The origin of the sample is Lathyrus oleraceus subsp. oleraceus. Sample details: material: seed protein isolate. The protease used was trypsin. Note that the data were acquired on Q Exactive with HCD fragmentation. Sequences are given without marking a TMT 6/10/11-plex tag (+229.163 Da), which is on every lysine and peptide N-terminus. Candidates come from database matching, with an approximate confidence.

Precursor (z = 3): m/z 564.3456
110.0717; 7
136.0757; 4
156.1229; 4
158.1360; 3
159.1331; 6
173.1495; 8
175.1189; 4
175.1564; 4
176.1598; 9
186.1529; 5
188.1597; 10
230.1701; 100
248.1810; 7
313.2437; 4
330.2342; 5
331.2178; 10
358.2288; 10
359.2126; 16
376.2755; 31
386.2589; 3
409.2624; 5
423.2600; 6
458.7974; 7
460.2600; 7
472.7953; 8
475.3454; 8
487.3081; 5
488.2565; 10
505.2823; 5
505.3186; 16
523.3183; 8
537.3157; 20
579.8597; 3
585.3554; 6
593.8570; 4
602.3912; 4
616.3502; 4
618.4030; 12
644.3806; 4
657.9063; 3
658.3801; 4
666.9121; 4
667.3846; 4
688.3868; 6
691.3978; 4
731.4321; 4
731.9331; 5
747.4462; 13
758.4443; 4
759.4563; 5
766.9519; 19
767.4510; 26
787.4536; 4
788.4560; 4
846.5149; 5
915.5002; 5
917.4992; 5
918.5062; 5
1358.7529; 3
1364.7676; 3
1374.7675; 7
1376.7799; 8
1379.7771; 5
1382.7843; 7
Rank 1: EEKVEIEK
Conf.: 0.99
Mods: only the fixed ones | Precursor error: +1.7 ppm | Share of listed intensity explained: 50% | Cleavages seen: 7 of 7 | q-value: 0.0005 | Source protein: Uncharacterized protein (KIW84_032973, A0A9D4XWD7) | Residues: 19-26 | Measured neutral mass: 1690.015 Da
Peak annotations: y1 (376.2755), y2 (505.3186), y3 (618.4030), y4 (747.4462), y5 (846.5149), y6^2+ (602.3912), y7^2+ (666.9121), b1 (359.2126), b2 (488.2565), b3^2+ (423.2600), b4^2+ (472.7953), b5^2+ (537.3157), b6^2+ (593.8570), b7^2+ (658.3801), y2-H2O (487.3081), y7-H2O^2+ (657.9063), a1 (331.2178), a2 (460.2600), tag ion (230.1701)